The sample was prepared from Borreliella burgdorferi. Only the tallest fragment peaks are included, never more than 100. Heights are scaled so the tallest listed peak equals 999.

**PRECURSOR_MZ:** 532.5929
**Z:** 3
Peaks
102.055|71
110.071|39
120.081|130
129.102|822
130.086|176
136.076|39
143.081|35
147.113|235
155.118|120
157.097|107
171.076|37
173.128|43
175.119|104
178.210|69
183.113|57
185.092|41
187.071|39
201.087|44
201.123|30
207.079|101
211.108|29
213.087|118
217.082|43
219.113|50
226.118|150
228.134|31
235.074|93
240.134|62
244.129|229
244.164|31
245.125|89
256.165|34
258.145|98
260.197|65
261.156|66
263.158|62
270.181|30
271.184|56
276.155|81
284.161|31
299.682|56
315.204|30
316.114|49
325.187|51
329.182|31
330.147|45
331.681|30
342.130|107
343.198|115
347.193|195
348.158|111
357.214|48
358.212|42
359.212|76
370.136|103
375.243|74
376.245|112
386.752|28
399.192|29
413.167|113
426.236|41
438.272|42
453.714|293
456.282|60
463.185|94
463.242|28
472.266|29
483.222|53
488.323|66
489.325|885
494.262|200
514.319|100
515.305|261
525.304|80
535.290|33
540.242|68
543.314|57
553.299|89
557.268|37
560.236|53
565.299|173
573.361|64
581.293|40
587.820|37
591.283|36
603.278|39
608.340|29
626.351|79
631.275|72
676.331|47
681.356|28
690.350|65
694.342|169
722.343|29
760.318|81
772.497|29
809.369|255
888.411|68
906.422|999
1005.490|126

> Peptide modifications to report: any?
Yes, oxidation on M1.

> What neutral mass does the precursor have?
That works out to 1594.757 Da: (m/z − 1.00728) × 3.

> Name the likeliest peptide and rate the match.
M(+15.99)SIDKVPDEAFAEK (99%)

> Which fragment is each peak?
102.055 imm. E | 120.081 imm. F | 129.102 y1-H2O | 130.086 y1-NH3 | 147.113 y1 | 171.076 b2-CH4SO | 207.079 a2 | 235.074 b2 | 258.145 y2-H2O | 276.155 y2 | 284.161 b3-CH4SO | 316.114 internal DEA | 329.182 y3-H2O | 330.147 b3-H2O | 342.130 internal PDE | 343.198 internal DKV | 347.193 y3 | 348.158 b3 | 357.214 internal IDK | 399.192 b4-CH4SO | 413.167 internal PDEA | 453.714 y8++ | 456.282 internal IDKV | 463.185 b4 | 494.262 y4 | 560.236 internal PDEAF | 565.299 y5 | 591.283 b5 | 626.351 b6-CH4SO | 631.275 internal PDEAFA | 676.331 y6-H2O | 681.356 y12++ | 690.350 b6 | 694.342 y6 | 809.369 y7 | 888.411 y8-H2O | 906.422 y8 | 1005.490 y9

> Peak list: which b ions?
b2, b3, b4, b5 and b6.

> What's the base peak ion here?
m/z 906.422: y8, the last 8 residues (PDEAFAEK), charge 1+.

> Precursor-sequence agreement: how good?
theoretical_mz=532.5922; error=+1.2 ppm.

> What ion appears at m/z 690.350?
That peak, m/z 690.350, is b6: the first 6 residues (MSIDKV), charge 1+.